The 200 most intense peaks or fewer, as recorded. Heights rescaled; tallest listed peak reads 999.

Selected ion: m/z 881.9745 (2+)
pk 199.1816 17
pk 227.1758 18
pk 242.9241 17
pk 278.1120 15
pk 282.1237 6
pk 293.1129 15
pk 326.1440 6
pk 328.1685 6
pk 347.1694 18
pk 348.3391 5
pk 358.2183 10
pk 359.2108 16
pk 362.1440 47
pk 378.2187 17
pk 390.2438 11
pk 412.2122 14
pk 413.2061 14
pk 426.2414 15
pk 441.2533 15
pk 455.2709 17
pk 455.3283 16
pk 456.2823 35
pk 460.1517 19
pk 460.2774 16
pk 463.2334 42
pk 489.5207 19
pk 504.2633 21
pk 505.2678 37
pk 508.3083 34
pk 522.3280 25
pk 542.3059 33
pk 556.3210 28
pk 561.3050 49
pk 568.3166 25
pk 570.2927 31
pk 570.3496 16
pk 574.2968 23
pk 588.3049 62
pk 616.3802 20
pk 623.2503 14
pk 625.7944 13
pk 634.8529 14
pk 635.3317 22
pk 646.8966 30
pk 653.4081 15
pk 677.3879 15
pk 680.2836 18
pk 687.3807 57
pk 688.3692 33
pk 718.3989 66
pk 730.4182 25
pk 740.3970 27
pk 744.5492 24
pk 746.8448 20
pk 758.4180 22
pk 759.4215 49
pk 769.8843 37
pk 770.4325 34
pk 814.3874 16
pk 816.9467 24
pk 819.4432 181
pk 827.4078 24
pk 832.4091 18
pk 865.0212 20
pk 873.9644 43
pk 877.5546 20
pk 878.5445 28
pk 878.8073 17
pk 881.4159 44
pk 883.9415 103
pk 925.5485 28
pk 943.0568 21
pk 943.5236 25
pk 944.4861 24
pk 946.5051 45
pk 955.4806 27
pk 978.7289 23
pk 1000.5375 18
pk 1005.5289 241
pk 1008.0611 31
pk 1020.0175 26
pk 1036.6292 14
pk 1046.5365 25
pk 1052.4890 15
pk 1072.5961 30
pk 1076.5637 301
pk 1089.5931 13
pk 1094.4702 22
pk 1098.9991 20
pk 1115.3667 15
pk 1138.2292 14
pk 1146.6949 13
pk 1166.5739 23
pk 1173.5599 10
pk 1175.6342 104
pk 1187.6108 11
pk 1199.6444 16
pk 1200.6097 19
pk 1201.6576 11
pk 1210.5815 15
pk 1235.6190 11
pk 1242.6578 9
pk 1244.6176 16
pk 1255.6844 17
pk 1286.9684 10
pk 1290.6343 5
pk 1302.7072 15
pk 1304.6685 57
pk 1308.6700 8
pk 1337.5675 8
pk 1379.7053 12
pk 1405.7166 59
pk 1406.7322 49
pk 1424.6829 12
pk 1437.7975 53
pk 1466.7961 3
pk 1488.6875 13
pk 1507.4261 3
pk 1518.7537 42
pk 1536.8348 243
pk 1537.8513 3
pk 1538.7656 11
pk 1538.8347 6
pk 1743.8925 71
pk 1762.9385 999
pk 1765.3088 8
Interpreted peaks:
- a2, 199.1816
- b2, 227.1758
- b3, 358.2183
- b4-H2O, 441.2533
- y4, 504.2633
- b5-H2O, 570.2927
- b5, 588.3049
- b6, 687.3807
- y5, 718.3989
- a7, 730.4182
- b7-H2O, 740.3970
- b7, 758.4180
- y6, 819.4432
- b8, 944.4861
- y7, 1005.5289
- y8, 1076.5637
- y9, 1175.6342
- b10-NH3, 1242.6578
- y10, 1304.6685
- y11, 1405.7166
- y12-H2O, 1518.7537
- parent, 1762.9385
Shortlist:
1) LLMTEVAWTK(+86.04)DELK, 80%
2) LLMTEVAWTKDELK(+86.04), 5%
Too few site-determining ions to place the modification firmly.
Observed mass: 1761.934 Da

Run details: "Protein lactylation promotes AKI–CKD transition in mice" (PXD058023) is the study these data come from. The sample was obtained from Mus musculus. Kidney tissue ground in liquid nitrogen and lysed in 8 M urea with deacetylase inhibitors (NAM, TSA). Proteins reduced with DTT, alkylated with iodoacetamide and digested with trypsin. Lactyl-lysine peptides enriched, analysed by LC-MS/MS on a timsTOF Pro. Recorded for this sample: material: kidney. The protease here was trypsin. Mass spectrometer used: timsTOF Pro. Note that fragments of known charge are reported as if singly charged.